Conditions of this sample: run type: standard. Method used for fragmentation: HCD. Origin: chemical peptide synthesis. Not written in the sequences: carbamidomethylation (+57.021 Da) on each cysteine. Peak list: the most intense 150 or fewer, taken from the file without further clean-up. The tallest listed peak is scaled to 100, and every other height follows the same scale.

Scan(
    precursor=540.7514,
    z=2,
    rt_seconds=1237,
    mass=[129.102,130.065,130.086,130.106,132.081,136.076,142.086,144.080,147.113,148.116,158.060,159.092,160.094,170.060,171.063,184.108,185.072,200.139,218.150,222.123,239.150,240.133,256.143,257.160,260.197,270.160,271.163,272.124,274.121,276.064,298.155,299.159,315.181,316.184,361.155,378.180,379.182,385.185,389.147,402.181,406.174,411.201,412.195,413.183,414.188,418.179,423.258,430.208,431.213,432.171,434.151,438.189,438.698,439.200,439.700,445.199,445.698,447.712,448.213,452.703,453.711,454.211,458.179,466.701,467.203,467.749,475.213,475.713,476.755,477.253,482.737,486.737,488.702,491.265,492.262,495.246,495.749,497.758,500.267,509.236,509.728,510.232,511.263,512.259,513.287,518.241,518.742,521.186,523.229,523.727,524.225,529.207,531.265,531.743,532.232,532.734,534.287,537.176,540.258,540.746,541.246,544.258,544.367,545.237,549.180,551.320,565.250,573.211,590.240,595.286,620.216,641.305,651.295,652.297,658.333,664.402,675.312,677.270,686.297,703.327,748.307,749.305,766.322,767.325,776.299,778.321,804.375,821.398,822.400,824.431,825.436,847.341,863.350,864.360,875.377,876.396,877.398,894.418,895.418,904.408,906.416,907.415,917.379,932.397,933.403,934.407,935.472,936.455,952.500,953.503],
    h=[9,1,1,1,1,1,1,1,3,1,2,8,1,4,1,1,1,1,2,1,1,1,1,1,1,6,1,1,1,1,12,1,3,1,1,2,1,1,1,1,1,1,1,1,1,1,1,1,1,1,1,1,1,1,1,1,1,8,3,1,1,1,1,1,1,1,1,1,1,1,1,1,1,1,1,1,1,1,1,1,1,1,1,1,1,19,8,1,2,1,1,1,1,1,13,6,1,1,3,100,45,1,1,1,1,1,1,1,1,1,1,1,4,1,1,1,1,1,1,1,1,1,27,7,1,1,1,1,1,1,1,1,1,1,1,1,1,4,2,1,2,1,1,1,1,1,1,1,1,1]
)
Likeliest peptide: WKDCLCAK
How sure: 99%
Modified residues: only the fixed ones
Chemical formula: C46H73N13O13S2
Monoisotopic mass: 1079.4892 Da
Error: -0.9 ppm
Assigned peaks: 766.32 y6, 298.16 b2-NH3, 129.10 y1-H2O, 447.71 y7++, 159.09 Imm-W, 767.33 y6 isotope, 894.42 y7, 651.30 y5, 315.18 b2, 147.11 y1, 448.21 y7++ isotope, 378.18 y3, 218.15 y2, 895.42 y7 isotope, 430.21 b3, 531.74 precursor-H2O++, 299.16 b2-NH3 isotope, 491.27 y4, 652.30 y5 isotope, 130.09 y1-NH3, 439.20 y7-NH3++, 863.35 b6, 413.18 b3-NH3, 160.09 Imm-W isotope, 389.15 int DCL, 549.18 int DCLC, 703.33 b5, 316.18 b2 isotope, 748.31 y6-H2O, 130.11 y1-H2O isotope, 200.14 y2-H2O, 431.21 b3 isotope, 379.18 y3 isotope, 573.21 b4-NH3, 749.31 y6-H2O isotope, 439.70 y7-NH3++ isotope, 590.24 b4, 686.30 b5-NH3, 276.06 int DC, 864.36 b6 isotope, 412.20 b3-H2O, 434.15 int CLC, 274.12 int CL, 361.16 y3-NH3, 414.19 b3-NH3 isotope, 148.12 y1 isotope
Likely interfering peptide: KQCLQYLK (2+), giving 257.16 b2, 260.20 y2, 423.26 y3, 551.32 y4, 658.33 b5, 664.40 y5, 821.40 b6, 824.43 y6